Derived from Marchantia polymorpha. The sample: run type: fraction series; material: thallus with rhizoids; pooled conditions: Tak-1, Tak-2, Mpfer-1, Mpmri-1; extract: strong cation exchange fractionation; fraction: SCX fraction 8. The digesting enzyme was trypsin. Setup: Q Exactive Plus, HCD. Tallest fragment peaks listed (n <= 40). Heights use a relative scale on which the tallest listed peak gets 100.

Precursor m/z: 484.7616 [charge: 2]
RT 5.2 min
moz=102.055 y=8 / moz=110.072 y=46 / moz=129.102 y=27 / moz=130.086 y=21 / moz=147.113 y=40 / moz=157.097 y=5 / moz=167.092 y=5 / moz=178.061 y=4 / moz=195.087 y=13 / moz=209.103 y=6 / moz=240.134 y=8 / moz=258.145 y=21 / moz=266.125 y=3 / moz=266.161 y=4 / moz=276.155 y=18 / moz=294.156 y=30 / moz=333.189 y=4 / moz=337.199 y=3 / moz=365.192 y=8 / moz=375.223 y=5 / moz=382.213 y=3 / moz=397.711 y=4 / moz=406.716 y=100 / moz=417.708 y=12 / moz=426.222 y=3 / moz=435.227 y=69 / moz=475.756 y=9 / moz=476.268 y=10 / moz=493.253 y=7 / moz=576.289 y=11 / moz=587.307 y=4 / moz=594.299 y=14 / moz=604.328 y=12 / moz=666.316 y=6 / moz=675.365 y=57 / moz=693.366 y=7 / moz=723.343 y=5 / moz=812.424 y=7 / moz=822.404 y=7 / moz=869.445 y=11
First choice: VGHAQTVEK (very high, 99%)
Mods: none
Intensity explained: 93%
Backbone bonds with an ion: 8 of 8
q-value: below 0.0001
Precursor neutral mass: 967.509 Da
Matched peaks:
m/z 147.113: y1
m/z 276.155: y2
m/z 375.223: y3
m/z 476.268: y4
m/z 604.328: y5
m/z 675.365: y6
m/z 812.424: y7
m/z 406.716: y7++
m/z 869.445: y8
m/z 435.227: y8++
m/z 157.097: b2
m/z 294.156: b3
m/z 365.192: b4
m/z 493.253: b5
m/z 594.299: b6
m/z 693.366: b7
m/z 822.404: b8
m/z 130.086: y1-NH3
m/z 258.145: y2-H2O
m/z 587.307: y5-NH3
m/z 397.711: y7-H2O++
m/z 426.222: y8-H2O++
m/z 576.289: b6-H2O
m/z 129.102: a2
m/z 266.161: a3
m/z 337.199: a4
m/z 475.756: precursor-H2O++
m/z 167.092: int(GH-CO)
m/z 195.087: int(GH)
m/z 209.103: int(HA)
m/z 266.125: int(GHA)
m/z 102.055: imm E
m/z 110.072: imm H